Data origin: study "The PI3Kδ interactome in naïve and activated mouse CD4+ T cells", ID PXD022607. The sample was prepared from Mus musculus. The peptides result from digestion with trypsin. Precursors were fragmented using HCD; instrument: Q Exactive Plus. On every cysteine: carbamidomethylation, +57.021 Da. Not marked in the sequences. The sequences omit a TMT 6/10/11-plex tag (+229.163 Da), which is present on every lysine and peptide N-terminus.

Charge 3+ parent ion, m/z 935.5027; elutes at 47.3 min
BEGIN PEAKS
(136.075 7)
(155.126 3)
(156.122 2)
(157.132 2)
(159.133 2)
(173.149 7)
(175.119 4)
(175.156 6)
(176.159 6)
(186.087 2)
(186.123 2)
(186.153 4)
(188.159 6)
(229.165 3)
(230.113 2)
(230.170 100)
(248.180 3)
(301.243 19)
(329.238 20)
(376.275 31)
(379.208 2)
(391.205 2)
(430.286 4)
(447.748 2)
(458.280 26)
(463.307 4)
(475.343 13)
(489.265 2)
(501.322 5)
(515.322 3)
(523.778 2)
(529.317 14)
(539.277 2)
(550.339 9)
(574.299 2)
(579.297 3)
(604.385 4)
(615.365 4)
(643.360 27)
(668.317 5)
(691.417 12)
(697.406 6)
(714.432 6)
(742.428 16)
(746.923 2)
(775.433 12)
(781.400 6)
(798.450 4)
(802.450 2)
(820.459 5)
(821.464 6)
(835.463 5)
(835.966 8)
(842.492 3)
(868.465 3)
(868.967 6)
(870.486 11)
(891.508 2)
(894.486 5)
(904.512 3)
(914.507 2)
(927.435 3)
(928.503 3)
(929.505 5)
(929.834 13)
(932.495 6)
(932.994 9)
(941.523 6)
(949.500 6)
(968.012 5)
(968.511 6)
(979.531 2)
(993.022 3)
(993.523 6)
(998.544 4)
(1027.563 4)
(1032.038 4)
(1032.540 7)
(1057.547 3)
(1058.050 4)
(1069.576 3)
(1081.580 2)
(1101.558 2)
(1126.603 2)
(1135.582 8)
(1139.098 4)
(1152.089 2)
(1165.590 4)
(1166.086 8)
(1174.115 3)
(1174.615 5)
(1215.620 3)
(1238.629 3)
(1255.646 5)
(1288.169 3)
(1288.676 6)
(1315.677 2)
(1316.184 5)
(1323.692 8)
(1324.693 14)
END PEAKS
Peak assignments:
376.275,y1
475.343,y2
604.385,y3
691.417,y4
820.459,y5
949.500,y6
1135.582,y7
746.923,y8(2+)
775.433,y9(2+)
868.465,y11(2+)
932.495,y13(2+)
968.012,y14(2+)
1032.038,y15(2+)
1081.580,y16(2+)
1174.115,y18(2+)
1238.629,y19(2+)
329.238,b1
458.280,b2
529.317,b3
643.360,b4
742.428,b5
870.486,b6
941.523,b7
998.544,b8
1069.576,b9
1126.603,b10
1255.646,b11
835.463,b13(2+)
928.503,b14(2+)
993.022,b15(2+)
1057.547,b16(2+)
1165.590,b18(2+)
802.450,y5-H2O
301.243,a1
430.286,a2
501.322,a3
615.365,a4
714.432,a5
842.492,a6
929.505,precursor-H2O(3+)
929.834,precursor-NH3(3+)
186.087,int AN
230.170,cleaved tag
821.464,y5 iso1
835.966,b13(2+) iso1
868.967,y11(2+) iso1
932.994,y13(2+) iso1
968.511,y14(2+) iso1
993.523,b15(2+) iso1
1032.540,y15(2+) iso1
1058.050,b16(2+) iso1
1166.086,b18(2+) iso1
1174.615,y18(2+) iso1
First choice: VEANVQAGAGEGKWEESEVK
Confidence in the match: secure
Modifications: only the fixed ones; Share of listed intensity explained: 73%; Backbone bonds with an ion: 19 of 19; Taxon: Mus musculus; Neutral mass: 2803.486 Da; Order not shown by the fragments: none